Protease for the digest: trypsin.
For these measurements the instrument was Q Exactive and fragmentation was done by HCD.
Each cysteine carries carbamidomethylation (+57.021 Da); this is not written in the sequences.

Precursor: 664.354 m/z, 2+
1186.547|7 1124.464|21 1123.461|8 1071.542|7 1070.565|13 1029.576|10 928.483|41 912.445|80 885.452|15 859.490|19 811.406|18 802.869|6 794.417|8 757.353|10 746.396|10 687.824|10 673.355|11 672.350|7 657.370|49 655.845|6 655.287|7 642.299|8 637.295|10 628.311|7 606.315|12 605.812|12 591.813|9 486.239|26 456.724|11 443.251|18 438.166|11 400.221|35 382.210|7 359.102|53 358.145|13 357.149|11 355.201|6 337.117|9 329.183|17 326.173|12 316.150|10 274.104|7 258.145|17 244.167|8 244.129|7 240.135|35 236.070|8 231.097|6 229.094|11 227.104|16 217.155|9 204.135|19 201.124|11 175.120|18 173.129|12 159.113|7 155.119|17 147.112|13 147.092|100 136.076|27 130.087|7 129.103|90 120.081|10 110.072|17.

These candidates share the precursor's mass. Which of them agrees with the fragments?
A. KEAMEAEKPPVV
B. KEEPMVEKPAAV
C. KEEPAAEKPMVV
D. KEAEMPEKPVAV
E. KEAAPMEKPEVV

KEAAPMEKPEVV, choice E.

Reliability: 99%
Peak assignments: y2 at 217.155; b2-H2O at 240.135; b2 at 258.145; int. PEV at 326.173; b3 at 329.183; int. EKP at 355.201; int. PME at 358.145; b4-H2O at 382.210; b4 at 400.221; y4 at 443.251; int. PMEK at 486.239; b11++ at 605.812; b11++ isotope at 606.315; b6 at 628.311; b7 at 757.353; b8 at 885.452; y8 at 928.483; y10 at 1070.565